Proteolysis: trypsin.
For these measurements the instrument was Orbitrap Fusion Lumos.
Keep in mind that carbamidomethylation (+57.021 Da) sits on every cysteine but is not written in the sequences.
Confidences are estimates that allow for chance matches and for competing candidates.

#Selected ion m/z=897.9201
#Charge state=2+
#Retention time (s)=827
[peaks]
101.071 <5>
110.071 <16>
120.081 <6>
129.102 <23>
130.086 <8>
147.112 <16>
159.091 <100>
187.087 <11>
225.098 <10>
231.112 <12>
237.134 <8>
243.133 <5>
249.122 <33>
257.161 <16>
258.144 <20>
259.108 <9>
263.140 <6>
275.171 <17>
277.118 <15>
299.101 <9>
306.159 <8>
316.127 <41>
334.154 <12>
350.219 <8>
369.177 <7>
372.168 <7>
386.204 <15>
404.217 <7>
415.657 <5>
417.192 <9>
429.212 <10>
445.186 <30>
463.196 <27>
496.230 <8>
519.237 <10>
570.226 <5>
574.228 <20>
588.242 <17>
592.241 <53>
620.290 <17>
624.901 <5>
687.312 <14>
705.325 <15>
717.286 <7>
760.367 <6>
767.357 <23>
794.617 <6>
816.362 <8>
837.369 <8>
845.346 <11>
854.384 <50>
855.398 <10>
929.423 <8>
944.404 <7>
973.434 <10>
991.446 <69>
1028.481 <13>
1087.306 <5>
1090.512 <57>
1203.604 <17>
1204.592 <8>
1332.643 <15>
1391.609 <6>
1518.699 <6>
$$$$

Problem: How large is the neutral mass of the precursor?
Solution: From (m/z − 1.00728) × 2 we get 1793.826 Da.

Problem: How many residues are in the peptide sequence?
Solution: Peptide length = 14 residues.

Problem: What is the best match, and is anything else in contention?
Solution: EFWEIVHSFTDEQK
Estimated confidence: almost certain

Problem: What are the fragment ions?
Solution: immonium Q at 101.07, immonium H at 110.07, immonium F at 120.08, y1-H2O at 129.10, y1-NH3 at 130.09, y1 at 147.11, immonium W at 159.09, HS internal at 225.10, VH internal at 237.13, EI internal at 243.13, a2 at 249.12, y2-H2O at 257.16, y2-NH3 at 258.14, b2-H2O at 259.11, y2 at 275.17, b2 at 277.12, FW-CO internal at 306.16, WE internal at 316.13, FW internal at 334.15, IVH internal at 350.22, HSF internal at 372.17, y3-H2O at 386.20, y3 at 404.22, WEI internal at 429.21, b3-H2O at 445.19, b3 at 463.20, y8²⁺ at 496.23, y4 at 519.24, b4-H2O at 574.23, b4 at 592.24, y5 at 620.29, b5-H2O at 687.31, b5 at 705.33, y6 at 767.36, b13-NH3²⁺ at 816.36, y7-NH3 at 837.37, y7 at 854.38, y8-H2O at 973.43, y8 at 991.45, b8 at 1028.48, y9 at 1090.51, y10 at 1203.60, y11 at 1332.64, b11 at 1391.61, y12 at 1518.70